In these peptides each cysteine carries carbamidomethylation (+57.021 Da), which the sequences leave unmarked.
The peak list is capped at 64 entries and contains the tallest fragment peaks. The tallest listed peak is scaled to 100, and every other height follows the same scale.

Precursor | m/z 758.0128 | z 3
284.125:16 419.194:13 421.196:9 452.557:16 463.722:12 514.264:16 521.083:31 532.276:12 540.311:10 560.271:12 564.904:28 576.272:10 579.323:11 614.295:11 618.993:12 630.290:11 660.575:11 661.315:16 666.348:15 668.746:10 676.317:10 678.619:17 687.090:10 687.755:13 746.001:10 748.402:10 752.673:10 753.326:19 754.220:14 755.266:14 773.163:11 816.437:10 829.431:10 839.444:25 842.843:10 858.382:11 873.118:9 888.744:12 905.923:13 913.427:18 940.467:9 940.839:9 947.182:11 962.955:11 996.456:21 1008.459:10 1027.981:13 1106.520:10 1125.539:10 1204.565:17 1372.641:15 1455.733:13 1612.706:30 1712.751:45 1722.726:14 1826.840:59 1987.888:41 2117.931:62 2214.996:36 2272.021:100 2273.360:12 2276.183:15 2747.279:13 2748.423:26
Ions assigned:
ion	m/z
y13	1712.75
y14++ +L	913.43
y16 +EY	2117.93
y17 +P	2215.00
b3 +GPE	284.13
b5 +YL	560.27
b6 +T	661.32
b10++	630.29
y8-NH3	996.46
a5	532.28
parent	2272.02
Peptide call: GPEYLTQM[Oxidation]WHFM[Oxidation]CDALIK (high, 90%)
PTMs: oxidation on M8 and oxidation on M12; Monoisotopic mass: 2271.0163 Da; Bond coverage: 7 of 17; Protein: Importin-5 (Ipo5, Q8BKC5); Location: 738-755; Organism: Mus musculus

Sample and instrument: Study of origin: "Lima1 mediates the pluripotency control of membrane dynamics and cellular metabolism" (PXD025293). The material is from Mus musculus. Conditions of this sample: treatment: proximity-dependent biotinylation of Lima1 interactors; extract: anti-biotin antibody enrichment of biotinylated peptides. Digestion enzyme: trypsin. Spectra were acquired on timsTOF Pro. Charge deconvolution was applied to those fragments whose charge was readable.